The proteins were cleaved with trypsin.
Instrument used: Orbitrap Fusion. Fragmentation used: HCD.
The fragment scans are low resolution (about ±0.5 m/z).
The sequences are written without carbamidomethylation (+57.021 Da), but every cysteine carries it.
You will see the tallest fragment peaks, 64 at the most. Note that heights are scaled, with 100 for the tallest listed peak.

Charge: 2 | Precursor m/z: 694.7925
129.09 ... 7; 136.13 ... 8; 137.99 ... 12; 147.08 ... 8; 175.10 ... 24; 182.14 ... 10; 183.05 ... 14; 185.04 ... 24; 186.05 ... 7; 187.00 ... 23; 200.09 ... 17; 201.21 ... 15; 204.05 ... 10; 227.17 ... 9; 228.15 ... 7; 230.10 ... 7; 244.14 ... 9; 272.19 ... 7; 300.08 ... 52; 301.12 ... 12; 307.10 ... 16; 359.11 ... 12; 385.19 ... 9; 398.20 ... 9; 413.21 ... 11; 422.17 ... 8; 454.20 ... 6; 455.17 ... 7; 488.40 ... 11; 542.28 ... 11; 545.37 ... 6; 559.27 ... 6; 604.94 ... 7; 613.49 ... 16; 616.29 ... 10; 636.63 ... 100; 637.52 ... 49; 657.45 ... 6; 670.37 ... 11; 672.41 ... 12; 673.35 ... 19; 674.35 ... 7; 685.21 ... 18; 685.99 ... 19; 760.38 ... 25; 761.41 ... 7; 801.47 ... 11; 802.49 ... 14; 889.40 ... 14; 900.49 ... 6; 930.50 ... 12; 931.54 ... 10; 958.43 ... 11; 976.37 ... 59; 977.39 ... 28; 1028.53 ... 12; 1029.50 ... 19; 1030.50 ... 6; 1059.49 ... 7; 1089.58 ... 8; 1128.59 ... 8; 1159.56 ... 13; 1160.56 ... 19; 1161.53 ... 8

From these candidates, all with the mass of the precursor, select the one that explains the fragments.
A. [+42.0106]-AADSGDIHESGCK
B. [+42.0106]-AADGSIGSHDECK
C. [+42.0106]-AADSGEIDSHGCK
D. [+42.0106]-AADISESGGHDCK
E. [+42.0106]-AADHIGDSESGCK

D.

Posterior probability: 0.99
Annotated peaks:
- y1-H2O, 129.09
- y1, 147.08
- b2, 185.04
- a3, 272.19
- b3, 300.08
- y2, 307.10
- a4, 385.19
- b4, 413.21
- y3, 422.17
- y10²⁺, 545.37
- y4, 559.27
- y5, 616.29
- y6, 673.35
- y6 M+1, 674.35
- parent-H2O²⁺, 685.99
- y7, 760.38
- y7 M+1, 761.41
- y8, 889.40
- y9, 976.37
- y9 M+1, 977.39
- y10, 1089.58